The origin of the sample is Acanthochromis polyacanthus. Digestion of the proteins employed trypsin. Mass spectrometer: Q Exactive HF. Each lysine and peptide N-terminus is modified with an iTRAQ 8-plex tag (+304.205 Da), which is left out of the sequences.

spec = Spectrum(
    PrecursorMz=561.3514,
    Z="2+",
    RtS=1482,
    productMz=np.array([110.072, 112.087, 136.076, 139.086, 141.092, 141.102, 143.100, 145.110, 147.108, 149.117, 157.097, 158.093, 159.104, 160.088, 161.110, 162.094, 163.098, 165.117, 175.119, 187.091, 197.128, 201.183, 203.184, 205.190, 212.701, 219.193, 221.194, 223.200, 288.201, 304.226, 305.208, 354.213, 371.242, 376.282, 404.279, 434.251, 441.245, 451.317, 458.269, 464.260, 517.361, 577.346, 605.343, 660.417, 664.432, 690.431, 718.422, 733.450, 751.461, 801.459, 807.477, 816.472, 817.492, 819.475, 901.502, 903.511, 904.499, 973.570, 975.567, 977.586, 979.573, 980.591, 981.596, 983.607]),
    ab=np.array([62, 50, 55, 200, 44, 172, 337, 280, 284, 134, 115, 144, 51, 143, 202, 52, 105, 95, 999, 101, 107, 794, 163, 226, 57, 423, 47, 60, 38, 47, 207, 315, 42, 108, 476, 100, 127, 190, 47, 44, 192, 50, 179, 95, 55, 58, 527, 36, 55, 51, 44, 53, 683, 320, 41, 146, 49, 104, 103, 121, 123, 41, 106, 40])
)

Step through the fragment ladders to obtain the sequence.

The precursor at m/z 561.3514 with charge 2+ has a neutral mass of 1120.688 Da.

From a start of water plus a proton (19.018), the y ions read from the C-terminal end:
y1 175.119: +156.101 = R
y3 371.242: +196.123 = a gap consistent with P + V
y4 458.269: +87.027 = S
y5 605.343: +147.074 = F
y6 718.422: +113.079 = L/I
From the final y ion to the whole peptide (MH+): 403.27 = V with the terminal +304.21

b ions in order from the N-terminus, measured from a proton (1.007):
b1 404.279: +403.272 = V with the terminal +304.21
b2 517.361: +113.082 = L/I
b3 664.432: +147.071 = F
b4 751.461: +87.029 = S
Between the last b ion and the whole peptide (MH+ - H2O): 352.22 = a stretch of undetermined residues

Partial sequence: VLFS{196.123}R. Any L could be I.

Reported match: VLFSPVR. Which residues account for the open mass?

Gap 196.123 -> PV (196.121)
Calculated mass 1120.691 Da; observed 1120.688 Da.

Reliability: 99%
Labelled peaks: imm. R-NH3 112.087; y1-NH3 158.093; y1 175.119; y3-NH3 354.213; y3 371.242; a1 376.282; b1 404.279; y4-NH3 441.245; y4 458.269; b2 517.361; y5 605.343; b3 664.432; y6 718.422; b4-H2O 733.450; b4 751.461
Apparently also in the isolation window: ELIFAAR (2+, m/z 562.34): y4 464.260; y5 577.346; b3 660.417; y6 690.431